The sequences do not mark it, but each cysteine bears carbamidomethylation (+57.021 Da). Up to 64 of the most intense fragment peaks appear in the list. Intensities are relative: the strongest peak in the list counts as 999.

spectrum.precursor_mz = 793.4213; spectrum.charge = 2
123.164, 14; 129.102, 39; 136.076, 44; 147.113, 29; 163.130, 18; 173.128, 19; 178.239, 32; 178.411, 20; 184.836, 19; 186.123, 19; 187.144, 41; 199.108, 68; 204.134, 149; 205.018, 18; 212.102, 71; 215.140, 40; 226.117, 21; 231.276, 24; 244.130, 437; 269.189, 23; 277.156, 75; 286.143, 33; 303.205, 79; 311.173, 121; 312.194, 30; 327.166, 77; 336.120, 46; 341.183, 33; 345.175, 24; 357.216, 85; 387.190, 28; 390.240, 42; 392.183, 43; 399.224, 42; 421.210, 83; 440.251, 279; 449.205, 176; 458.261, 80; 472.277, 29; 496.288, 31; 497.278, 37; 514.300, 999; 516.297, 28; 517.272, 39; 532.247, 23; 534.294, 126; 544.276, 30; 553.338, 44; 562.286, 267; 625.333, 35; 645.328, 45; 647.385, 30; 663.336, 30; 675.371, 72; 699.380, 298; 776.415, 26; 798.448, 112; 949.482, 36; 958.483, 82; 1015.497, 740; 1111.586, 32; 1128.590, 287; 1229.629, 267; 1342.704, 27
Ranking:
* SGVLTLGCVGQPNVGK: secure
Modified residues: only the fixed ones
Chemical formula: C67H116N20O22S
Monoisotopic mass: 1584.8294 Da
Precursor mass error: -0.8 ppm
Backbone bonds with an ion: 11 of 15
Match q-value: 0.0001
Organism: Trichoplusia ni
Neutral mass: 1584.828 Da
Annotated peaks: 129.10 = y1-H2O+; 147.11 = y1+; 186.12 = y2-H2O+; 187.14 = int(LT-CO); 204.13 = y2+; 212.10 = int(PN); 215.14 = int(LT); 226.12 = b3-H2O+; 244.13 = b3+; 303.21 = y3+; 311.17 = int(PNV); 357.22 = b4+; 440.25 = b5-H2O+; 458.26 = b5+; 497.28 = y5-NH3+; 514.30 = y5+; 553.34 = b6-H2O+; 625.33 = y6-NH3+; 699.38 = y7+; 798.45 = y8+; 958.48 = y9+; 1015.50 = y10+; 1128.59 = y11+; 1229.63 = y12+; 1342.70 = y13+

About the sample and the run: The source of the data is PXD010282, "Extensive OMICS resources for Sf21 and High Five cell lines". Species in the dataset: Spodoptera frugiperda and Trichoplusia ni. Sample conditions: strain: High Five; material: cells; extract: tryptic peptides, high pH reversed-phase prefractionated; method: MaxQuant Andromeda peak list, HCD FTMS. Proteolytic enzyme: trypsin. Where isotope peaks gave a fragment's charge, it was converted to its singly charged m/z.